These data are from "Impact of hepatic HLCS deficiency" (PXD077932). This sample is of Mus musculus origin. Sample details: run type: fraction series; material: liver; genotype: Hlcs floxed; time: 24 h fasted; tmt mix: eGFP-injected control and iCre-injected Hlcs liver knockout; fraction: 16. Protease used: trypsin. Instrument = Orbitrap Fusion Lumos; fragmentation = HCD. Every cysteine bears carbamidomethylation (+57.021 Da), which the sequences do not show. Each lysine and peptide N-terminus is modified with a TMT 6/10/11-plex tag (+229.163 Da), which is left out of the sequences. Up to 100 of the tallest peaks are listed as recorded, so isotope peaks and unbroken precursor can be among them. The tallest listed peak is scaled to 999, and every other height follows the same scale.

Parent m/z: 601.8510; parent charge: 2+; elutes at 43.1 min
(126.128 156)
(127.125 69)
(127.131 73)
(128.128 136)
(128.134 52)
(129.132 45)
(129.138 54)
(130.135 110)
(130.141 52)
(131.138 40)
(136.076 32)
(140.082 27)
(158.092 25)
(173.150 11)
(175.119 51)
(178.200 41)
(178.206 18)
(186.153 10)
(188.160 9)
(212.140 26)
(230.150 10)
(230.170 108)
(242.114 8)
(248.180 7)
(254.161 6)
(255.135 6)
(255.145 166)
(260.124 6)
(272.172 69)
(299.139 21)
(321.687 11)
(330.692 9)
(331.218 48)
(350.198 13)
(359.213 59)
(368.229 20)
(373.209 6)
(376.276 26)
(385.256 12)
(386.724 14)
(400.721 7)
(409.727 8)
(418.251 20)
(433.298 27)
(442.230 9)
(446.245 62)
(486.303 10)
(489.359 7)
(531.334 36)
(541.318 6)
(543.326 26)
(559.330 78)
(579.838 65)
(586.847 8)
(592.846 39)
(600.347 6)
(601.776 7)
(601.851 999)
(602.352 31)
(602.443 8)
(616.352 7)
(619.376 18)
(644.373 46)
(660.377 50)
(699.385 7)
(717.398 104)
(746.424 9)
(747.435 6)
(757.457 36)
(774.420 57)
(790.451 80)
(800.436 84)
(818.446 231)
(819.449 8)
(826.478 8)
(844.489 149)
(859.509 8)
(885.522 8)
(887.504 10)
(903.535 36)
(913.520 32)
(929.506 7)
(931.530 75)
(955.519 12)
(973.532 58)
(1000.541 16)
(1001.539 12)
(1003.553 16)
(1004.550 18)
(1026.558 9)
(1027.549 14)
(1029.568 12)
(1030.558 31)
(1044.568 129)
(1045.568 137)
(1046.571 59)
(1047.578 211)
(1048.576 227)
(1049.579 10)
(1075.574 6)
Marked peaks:
  175.119 y(1)
  272.172 y(2)
  385.256 y(3)
  486.303 y(4)
  543.326 y(5)
  644.373 y(6)
  757.457 y(7)
  844.489 y(8)
  359.213 b(1)
  446.245 b(2)
  559.330 b(3)
  660.377 b(4)
  717.398 b(5)
  818.446 b(6)
  931.530 b(7)
  158.092 y(1)-NH3
  254.161 y(2)-H2O
  255.145 y(2)-NH3
  368.229 y(3)-NH3
  826.478 y(8)-H2O
  541.318 b(3)-H2O
  699.385 b(5)-H2O
  800.436 b(6)-H2O
  913.520 b(7)-H2O
  331.218 a(1)
  418.251 a(2)
  531.334 a(3)
  790.451 a(6)
  903.535 a(7)
  592.846 precursor-H2O++
  601.851 precursor++
  242.114 internal-TGT-H2O
  260.124 internal-TGT
  373.209 internal-ITGT
  230.170 whole tag
  126.128 reporter ion
  127.125 reporter ion
  127.131 reporter ion
  128.128 reporter ion
  128.134 reporter ion
  129.132 reporter ion
  129.138 reporter ion
  130.135 reporter ion
  130.141 reporter ion
  131.138 reporter ion
  602.352 precursor++ isotope
  819.449 b(6) isotope
Peptide candidates:
1. ESITGTLPR (prob. 0.99)
Modified residues: only the fixed ones; Chemical formula: C49[13C]4H92N13[15N]O17; Intensity explained: 70%; Protein match: Plasma kallikrein (Klkb1, P26262); Location: 81-89